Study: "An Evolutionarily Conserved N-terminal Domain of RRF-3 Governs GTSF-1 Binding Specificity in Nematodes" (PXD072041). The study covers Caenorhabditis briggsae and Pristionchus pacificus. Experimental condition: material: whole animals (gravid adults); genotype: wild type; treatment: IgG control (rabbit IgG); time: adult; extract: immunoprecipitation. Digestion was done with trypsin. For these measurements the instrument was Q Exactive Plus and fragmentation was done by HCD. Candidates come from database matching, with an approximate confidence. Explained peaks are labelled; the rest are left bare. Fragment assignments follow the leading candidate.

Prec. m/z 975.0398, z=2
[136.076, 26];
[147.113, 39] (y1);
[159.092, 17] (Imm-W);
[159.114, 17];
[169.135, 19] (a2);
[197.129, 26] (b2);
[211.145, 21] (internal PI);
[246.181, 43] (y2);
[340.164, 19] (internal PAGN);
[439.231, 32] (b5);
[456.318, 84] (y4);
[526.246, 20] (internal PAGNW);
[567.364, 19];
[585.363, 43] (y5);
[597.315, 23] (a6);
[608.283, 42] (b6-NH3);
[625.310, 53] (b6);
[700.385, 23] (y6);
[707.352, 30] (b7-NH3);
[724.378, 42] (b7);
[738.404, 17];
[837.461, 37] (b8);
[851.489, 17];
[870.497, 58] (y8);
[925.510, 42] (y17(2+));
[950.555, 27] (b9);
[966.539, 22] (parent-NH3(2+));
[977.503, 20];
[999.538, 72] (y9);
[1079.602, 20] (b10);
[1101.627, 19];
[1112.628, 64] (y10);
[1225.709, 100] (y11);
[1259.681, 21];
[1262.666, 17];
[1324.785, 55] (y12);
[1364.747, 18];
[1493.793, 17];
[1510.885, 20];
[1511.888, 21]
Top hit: VPAGNWVLIEGIDEPIVK (0.99)
Modifications: none | Formula: C91H145N21O26 | Precursor mass error: -1.0 ppm | Explained intensity: 81% | Source protein: Eftu-2 (WBGene00278458, A0A2A6BWD8) | Protein positions: 1216-1233 | Organism: Pristionchus pacificus | Precursor neutral mass: 1948.065 Da | Order not shown by the fragments: A3-N5, G11-I12, P15-I16